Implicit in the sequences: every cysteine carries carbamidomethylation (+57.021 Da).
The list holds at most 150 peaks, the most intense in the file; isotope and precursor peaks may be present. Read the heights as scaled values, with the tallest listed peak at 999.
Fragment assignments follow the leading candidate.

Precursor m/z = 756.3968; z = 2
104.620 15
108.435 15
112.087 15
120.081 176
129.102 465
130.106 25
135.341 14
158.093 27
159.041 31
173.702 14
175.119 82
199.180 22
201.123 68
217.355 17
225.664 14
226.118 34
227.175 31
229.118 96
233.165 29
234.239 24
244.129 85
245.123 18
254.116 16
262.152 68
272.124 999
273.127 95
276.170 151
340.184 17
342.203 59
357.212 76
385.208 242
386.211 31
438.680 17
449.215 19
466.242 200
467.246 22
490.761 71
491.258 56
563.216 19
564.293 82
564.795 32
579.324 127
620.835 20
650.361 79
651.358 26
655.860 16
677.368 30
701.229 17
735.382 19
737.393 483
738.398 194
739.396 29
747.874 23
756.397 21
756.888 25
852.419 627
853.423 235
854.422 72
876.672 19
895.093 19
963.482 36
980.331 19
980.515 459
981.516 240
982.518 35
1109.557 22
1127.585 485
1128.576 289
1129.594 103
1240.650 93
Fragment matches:
175.119  y1 +R
262.152  y2 +S
466.242  y4 +GF
579.324  y5 +I
650.361  y6 +A
737.393  y7 +S
852.419  y8 +D
980.515  y9 +K
490.761  y9(2+)
1127.585  y10 +F
564.293  y10(2+)
620.835  y11(2+) +L
159.041  b1 +[Carbamyl]-D
272.124  b2 +L
385.208  b3 +L
158.093  y1-NH3
245.123  y2-NH3
449.215  y4-NH3
963.482  y9-NH3
254.116  b2-H2O
244.129  a2
357.212  a3
756.397  p(2+)
199.180  internal LL-CO
227.175  internal LL
276.170  internal FK
112.087  immonium R-NH3
120.081  immonium F
273.127  b2 M+1
386.211  b3 M+1
467.246  y4 M+1
491.258  y9(2+) M+1
564.795  y10(2+) M+1
651.358  y6 M+1
738.398  y7 M+1
739.396  y7 M+2
853.423  y8 M+1
854.422  y8 M+2
981.516  y9 M+1
982.518  y9 M+2
Peptide call: [Carbamyl]-DLLFKDSAIGFSR (99%)
Modified residues: carbamylation on the N-terminus
Formula: C68H106N18O21
Theoretical neutral mass: 1510.7780 Da
Explained intensity: 78%
Protein match: Lactotransferrin (LTF, P02788)
Position in protein: 316-328
Species: Homo sapiens

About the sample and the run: Derived from Homo sapiens. Experimental condition: material: lung tissue; clinical group: adjacent non-tumor lung; method: label-free LC-MS/MS, Q Exactive, basic reversed-phase fractionation; fraction: bRPLC fraction 03. The proteins underwent trypsin digestion. Peptide fragmentation: HCD.